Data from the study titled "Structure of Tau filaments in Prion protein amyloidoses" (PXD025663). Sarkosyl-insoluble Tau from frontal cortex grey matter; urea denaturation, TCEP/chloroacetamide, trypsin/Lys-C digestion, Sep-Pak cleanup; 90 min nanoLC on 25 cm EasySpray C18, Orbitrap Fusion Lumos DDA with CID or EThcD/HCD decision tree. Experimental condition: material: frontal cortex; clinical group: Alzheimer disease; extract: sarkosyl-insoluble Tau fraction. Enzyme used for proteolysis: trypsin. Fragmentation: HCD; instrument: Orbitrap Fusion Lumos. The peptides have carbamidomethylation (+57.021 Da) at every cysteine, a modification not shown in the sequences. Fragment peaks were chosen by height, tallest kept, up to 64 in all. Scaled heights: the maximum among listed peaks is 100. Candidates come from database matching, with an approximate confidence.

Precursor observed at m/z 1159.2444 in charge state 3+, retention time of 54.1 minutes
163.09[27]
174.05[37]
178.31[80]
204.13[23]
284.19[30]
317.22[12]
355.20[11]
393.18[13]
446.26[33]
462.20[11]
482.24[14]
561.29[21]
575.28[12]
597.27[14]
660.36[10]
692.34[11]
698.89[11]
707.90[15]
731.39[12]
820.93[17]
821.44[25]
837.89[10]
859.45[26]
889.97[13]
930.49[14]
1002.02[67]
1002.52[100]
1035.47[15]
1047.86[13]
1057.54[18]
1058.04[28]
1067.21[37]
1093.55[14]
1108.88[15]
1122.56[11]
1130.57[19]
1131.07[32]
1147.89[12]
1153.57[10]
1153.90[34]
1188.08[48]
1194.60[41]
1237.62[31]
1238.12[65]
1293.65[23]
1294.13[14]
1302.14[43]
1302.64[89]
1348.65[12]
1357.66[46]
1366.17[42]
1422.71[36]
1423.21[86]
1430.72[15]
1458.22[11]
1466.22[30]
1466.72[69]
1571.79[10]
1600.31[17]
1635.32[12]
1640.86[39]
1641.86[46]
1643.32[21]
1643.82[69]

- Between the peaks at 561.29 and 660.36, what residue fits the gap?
  Delta = 99.07; match: valine (V) (residue mass 99.07).

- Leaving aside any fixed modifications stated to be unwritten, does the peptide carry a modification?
  Yes, this peptide carries oxidation to kynurenine on W1.

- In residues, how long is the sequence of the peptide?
  Its length is 32 residues.

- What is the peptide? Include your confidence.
  1) W[Trp->Kynurenin]SGPLSLQEVDEQPQHPLHVTYAGAAVDELGK 0.90

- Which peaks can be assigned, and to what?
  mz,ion
204.13,y2
317.22,y3
446.26,y4
561.29,y5
660.36,y6
731.39,y7
859.45,y9
930.49,y10
1093.55,y11
1194.60,y12
1430.72,y14
1640.86,y16
820.93,y16++
1002.02,y19++
1130.57,y21++
1188.08,y22++
1237.62,y23++
1302.14,y24++
1366.17,y25++
1422.71,y26++
1466.22,y27++
1047.86,y29+++
1643.32,y31++
1458.22,b27++
1057.54,y20-NH3++
1357.66,y25-NH3++
163.09,a1
1153.57,parent-NH3+++
355.20,int(SGPL)
393.18,int(TYAG)
821.44,y16++ isotope
1002.52,y19++ isotope
1058.04,y20-NH3++ isotope
1131.07,y21++ isotope
1153.90,parent-NH3+++ isotope
1238.12,y23++ isotope
1302.64,y24++ isotope
1423.21,y26++ isotope
1466.72,y27++ isotope
1641.86,y16 isotope
1643.82,y31++ isotope